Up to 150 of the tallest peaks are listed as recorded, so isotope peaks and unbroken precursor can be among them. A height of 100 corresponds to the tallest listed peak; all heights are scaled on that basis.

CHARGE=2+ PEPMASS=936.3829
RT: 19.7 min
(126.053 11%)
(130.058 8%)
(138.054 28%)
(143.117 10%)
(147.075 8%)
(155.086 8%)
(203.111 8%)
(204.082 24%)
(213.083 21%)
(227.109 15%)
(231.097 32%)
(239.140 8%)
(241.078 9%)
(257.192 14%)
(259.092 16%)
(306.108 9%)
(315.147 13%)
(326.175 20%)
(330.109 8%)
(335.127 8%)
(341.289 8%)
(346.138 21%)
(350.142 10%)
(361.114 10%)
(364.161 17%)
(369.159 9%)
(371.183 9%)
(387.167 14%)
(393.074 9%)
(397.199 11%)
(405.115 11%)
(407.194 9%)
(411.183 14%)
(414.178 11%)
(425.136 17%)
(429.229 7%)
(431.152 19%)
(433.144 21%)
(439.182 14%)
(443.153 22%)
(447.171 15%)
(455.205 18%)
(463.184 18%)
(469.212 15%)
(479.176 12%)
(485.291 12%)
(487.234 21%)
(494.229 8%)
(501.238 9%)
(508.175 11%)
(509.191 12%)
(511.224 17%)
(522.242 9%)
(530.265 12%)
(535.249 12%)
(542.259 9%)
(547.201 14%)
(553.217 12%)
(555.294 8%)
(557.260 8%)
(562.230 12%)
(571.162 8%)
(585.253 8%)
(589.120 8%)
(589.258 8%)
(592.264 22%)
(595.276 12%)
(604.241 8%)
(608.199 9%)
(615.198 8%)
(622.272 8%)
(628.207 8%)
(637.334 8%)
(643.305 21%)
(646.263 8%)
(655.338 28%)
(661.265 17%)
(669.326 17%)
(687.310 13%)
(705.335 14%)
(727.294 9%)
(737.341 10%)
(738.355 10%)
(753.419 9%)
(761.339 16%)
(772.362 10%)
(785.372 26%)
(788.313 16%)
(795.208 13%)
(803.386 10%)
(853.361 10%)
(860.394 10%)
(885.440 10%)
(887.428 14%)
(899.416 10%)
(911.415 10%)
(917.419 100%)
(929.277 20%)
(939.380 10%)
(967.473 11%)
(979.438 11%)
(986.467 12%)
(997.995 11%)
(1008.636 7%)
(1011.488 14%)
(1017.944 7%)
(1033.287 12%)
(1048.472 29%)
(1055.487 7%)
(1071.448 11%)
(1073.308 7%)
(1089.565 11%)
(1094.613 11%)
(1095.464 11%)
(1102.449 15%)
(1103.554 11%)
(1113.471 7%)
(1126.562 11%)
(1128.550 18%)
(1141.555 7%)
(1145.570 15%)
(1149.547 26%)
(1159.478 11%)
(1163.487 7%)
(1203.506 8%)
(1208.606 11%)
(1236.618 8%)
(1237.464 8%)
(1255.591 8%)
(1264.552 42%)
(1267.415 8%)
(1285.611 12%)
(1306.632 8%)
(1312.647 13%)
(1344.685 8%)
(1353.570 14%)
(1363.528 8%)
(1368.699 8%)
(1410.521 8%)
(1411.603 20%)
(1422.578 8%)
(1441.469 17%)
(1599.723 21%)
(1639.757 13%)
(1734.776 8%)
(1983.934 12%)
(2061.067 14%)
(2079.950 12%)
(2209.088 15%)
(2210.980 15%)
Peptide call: EESDFDTMPDIESDKN
Confidence in the match: confident, 99%
Modifications: none; Error: +5.2 ppm; Intensity explained: 21%; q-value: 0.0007; From protein: SID1 transmembrane family member 1 (SIDT1, Q9NXL6); Species: Homo sapiens; Order not shown by the fragments: P9-D10, E12-N16
Labelled peaks:
a2 231.097
b2-H2O 241.078
b2 259.092
int(PDI) 326.175
b3 346.138
int(SDF) 350.142
b4-H2O 443.153
int(ESDF) 479.176
y5 592.264
b5 608.199
y6-H2O 687.310
y6 705.335
y8-H2O 899.416
y8 917.419
y9 1048.472
y10 1149.547
y11 1264.552
y12 1411.603

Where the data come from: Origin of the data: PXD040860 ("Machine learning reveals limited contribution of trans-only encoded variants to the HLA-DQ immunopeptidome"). Sampled organism(s): Homo sapiens. The sample: run type: fraction series; strain: IHW09031; material: HLA-homozygous B lymphoblastoid cells; medium: RPMI with 15% fetal bovine serum and sodium pyruvate; extract: HLA-DQ-bound peptides (SPVL3 antibody affinity eluate); fraction: RP-HPLC fraction 20. These are peptides measured without any protease digest. Spectra from TripleTOF 5600.